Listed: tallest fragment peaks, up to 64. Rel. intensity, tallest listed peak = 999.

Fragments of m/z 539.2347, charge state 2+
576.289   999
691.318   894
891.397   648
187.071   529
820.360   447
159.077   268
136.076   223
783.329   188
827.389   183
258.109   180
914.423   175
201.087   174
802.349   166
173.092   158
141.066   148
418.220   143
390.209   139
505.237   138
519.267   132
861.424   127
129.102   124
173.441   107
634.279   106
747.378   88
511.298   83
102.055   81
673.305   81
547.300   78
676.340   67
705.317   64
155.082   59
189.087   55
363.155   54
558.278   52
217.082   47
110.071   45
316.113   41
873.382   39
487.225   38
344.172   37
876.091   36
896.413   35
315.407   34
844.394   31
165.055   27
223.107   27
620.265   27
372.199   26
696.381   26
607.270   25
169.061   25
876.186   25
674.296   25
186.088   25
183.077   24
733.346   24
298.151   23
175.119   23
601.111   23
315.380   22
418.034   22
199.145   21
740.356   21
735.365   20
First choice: GEAEDGTGRW (confidence 99%)
Chemical formula: C44H64N14O18 | Theoretical neutral mass: 1076.4523 Da | Mass error: +2.4 ppm | Backbone bonds with an ion: 6 of 9 | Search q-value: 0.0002 | Source protein: Protein Shroom2 (SHROOM2, Q13796) | Protein positions: 654-663 | Precursor neutral mass: 1076.455 Da | Order not shown by the fragments: G1-E2, G8-W10
Identified fragments: 576.289 -> y5, 691.318 -> y6, 891.397 -> y8, 187.071 -> b2, 820.360 -> y7, 159.077 -> a2, 258.109 -> b3, 201.087 -> internal-EA, 802.349 -> y7-H2O, 173.092 -> internal-EA-CO, 418.220 -> y3, 519.267 -> y4, 102.055 -> Imm-E, 673.305 -> y6-H2O, 558.278 -> y5-H2O, 316.113 -> internal-AED, 344.172 -> y2-NH3, 372.199 -> internal-GTGR, 169.061 -> b2-H2O, 674.296 -> y6-NH3, 183.077 -> internal-EA-H2O

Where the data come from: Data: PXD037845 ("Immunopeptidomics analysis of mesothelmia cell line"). In terms of species, the sample is from Homo sapiens. Data were acquired on peptides that had not been treated with a protease. The data come from Orbitrap Fusion.